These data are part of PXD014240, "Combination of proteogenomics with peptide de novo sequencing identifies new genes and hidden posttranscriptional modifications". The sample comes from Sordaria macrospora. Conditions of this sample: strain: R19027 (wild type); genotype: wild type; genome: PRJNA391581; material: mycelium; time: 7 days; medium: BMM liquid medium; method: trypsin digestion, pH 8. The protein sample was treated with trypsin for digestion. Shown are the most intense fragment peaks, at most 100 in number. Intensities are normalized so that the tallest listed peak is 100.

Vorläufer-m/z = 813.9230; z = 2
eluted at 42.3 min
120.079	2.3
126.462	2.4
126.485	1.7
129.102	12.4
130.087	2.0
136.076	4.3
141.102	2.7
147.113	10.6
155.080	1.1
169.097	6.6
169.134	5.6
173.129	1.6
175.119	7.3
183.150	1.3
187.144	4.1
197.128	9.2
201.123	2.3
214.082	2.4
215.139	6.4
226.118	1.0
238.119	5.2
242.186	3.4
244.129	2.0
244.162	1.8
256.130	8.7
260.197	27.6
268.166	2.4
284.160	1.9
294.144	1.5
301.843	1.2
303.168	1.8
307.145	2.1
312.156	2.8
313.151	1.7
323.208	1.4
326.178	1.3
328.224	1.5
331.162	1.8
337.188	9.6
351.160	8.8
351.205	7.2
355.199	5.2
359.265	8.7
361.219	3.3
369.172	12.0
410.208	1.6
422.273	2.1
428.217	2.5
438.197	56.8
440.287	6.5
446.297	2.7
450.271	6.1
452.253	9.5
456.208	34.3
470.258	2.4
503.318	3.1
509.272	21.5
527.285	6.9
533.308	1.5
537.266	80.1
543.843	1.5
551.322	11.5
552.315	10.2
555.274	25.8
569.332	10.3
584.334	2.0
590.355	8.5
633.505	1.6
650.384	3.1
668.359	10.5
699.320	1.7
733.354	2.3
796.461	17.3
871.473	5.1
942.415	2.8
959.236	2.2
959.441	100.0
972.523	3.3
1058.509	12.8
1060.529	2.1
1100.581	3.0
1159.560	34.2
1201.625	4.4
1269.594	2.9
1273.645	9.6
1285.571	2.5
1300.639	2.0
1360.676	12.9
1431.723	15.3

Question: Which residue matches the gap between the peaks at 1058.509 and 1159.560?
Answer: Spacing 101.051 -> threonine (T), residue mass 101.048.

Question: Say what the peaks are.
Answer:
mz,ion
175.119,y1 +R
361.219,y3 +SV
733.354,y6 +EQD
959.441,y8 +PE
1058.509,y9 +V
1159.560,y10 +T
197.128,b2 +VP
268.166,b3 +A
355.199,b4 +S
569.332,b6 +IT
942.415,y8-NH3
337.188,b4-H2O
450.271,b5-H2O
551.322,b6-H2O
650.384,b7-H2O
169.134,a2
238.119,int(PAS-H2O)
256.130,int(PAS)
470.258,int(PASIT)

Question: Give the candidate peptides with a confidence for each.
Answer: VPASITVPEEQDSVR (near certain)

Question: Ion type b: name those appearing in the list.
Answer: b2, b3, b4 and b6.

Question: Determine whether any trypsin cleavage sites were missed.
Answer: It has none.

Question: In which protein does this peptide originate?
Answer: Uncharacterized protein (SMACR_05793, A0A8S8ZEW1), residues 220 to 234.

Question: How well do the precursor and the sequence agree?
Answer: The deviation from the calculated m/z of 813.9203 is +3.3 ppm.